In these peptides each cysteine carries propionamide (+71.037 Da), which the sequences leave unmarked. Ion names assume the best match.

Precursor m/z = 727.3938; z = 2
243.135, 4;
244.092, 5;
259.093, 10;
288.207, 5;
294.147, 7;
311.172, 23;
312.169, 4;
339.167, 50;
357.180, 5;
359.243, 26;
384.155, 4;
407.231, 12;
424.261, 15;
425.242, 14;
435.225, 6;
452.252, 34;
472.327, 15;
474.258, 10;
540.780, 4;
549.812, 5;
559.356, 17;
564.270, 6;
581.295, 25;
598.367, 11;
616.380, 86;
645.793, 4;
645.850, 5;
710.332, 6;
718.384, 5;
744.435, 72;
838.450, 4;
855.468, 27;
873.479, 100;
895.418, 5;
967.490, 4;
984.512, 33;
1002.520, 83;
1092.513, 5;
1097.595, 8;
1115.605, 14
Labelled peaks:
* 288.207 = y2 +LR
* 359.243 = y3 +A
* 472.327 = y4 +I
* 559.356 = y5 +S
* 616.380 = y6 +G
* 744.435 = y7 +Q
* 873.479 = y8 +E
* 1002.520 = y9 +E
* 1115.605 = y10 +L
* 339.167 = b3 +[Glu->pyro-Glu]-ENL
* 452.252 = b4 +L
* 581.295 = b5 +E
* 710.332 = b6 +E
* 895.418 = b8 +QG
* 598.367 = y6-H2O
* 855.468 = y8-H2O
* 984.512 = y9-H2O
* 1097.595 = y10-H2O
* 435.225 = b4-NH3
* 564.270 = b5-NH3
* 311.172 = a3
* 718.384 = parent-H2O²⁺
* 243.135 = internal LE
* 259.093 = internal EE
Ranked matches:
1. [Glu->pyro-Glu]-ENLLEEQGSIALR, probability 75%
Measured neutral mass: 1452.773 Da

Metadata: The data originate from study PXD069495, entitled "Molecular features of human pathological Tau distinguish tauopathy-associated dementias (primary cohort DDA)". The sample is from Homo sapiens. Conditions of this sample: material: cerebral cortex; clinical group: Alzheimer disease; extract: sarkosyl-insoluble fraction. Enzyme used for proteolysis: trypsin. The mass spectrometer used for acquisition was timsTOF Pro.